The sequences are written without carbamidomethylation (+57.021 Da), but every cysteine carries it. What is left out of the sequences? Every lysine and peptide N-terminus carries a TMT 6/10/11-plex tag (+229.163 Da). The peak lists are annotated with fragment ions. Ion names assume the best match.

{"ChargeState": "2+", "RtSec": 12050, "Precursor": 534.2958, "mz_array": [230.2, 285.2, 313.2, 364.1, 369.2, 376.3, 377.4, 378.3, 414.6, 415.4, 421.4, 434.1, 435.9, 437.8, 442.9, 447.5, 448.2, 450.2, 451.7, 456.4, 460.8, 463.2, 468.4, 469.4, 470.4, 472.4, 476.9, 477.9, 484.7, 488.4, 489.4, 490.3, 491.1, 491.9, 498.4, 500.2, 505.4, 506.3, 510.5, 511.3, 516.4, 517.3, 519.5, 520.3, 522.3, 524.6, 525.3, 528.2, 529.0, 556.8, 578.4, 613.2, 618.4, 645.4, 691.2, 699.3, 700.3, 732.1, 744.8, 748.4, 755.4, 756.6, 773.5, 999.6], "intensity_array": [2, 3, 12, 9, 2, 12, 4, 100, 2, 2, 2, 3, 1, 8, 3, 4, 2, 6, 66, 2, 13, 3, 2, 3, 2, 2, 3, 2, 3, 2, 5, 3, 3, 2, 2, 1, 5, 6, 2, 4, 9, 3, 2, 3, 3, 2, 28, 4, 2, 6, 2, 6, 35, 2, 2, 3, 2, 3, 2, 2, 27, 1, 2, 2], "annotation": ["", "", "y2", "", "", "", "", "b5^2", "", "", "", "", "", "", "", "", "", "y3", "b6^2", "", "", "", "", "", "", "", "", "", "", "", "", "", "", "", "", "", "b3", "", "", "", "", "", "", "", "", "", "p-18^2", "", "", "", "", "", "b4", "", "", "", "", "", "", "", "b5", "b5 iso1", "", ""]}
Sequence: FAGLHFF [very high, 98%]
Modifications: only the fixed ones | Chemical formula: C52[13C]4H75N10[15N]O10 | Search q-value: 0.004 | Observed mass: 1066.577 Da | Cleavage: one end was not made by the enzyme

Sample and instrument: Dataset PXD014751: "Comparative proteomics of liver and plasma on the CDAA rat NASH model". The sample is from Rattus norvegicus. Experimental condition: strain: Han Wistar (RjHan:WI); time: 12 weeks on diet; diet: CDAA and CSAA animals mixed in one TMT plex. Proteins were digested with trypsin. Fragmentation: CID; instrument: Orbitrap Fusion Lumos. The fragment scans are low resolution (about ±0.5 m/z).